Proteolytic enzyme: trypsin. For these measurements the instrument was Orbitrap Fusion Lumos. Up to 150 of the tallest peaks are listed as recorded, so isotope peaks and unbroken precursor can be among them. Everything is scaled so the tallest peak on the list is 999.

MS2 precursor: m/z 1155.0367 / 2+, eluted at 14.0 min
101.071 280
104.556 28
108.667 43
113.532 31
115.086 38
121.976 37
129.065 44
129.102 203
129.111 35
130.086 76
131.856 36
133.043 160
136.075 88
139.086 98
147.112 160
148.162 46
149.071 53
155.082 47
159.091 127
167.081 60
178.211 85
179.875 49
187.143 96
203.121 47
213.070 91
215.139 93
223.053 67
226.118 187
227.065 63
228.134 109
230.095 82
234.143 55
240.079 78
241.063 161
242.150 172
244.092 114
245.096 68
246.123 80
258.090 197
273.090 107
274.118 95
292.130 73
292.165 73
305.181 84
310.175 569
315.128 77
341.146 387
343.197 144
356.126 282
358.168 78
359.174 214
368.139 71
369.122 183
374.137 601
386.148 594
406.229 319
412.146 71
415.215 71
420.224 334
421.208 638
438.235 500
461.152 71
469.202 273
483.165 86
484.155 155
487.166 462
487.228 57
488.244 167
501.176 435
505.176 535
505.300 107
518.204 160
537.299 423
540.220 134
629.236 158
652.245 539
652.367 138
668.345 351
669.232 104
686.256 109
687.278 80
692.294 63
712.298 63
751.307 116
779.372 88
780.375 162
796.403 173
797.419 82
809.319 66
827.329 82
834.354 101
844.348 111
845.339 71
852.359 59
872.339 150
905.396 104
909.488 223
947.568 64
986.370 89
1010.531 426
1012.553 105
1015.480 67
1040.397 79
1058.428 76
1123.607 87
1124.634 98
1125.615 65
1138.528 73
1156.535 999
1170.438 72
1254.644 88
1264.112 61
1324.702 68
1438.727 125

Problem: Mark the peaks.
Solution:
- 147.112: y1 +K
- 310.175: y2 +Y
- 438.235: y3 +Q
- 537.299: y4 +V
- 668.345: y5 +M
- 796.403: y6 +Q
- 909.488: y7 +L
- 1010.531: y8 +T
- 1123.607: y9 +I
- 258.090: b2 +C[Carbamidomethyl]P
- 386.148: b3 +Q
- 501.176: b4 +D
- 629.236: b5 +Q
- 686.256: b6 +G
- 872.339: b7 +W
- 986.370: b8 +N
- 129.102: y1-H2O
- 130.086: y1-NH3
- 292.165: y2-H2O
- 420.224: y3-H2O
- 421.208: y3-NH3
- 779.372: y6-NH3
- 240.079: b2-H2O
- 368.139: b3-H2O
- 369.122: b3-NH3
- 483.165: b4-H2O
- 484.155: b4-NH3
- 669.232: b6-NH3
- 1040.397: b9-NH3
- 133.043: a1
- 230.095: a2
- 187.143: IT-CO internal
- 215.139: IT internal
- 226.118: PQ internal
- 228.134: VQ internal
- 242.150: LQ internal
- 244.092: QD internal
- 292.130: QY internal
- 315.128: NAE internal
- 341.146: PQD internal
- 343.197: TLQ internal
- 359.174: QMV internal
- 415.215: AEIT internal
- 469.202: PQDQ internal
- 101.071: imm Q
- 136.075: imm Y
- 159.091: imm W

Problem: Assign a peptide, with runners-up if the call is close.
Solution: C[Carbamidomethyl]PQDQGWNAEITLQMVQYK 99%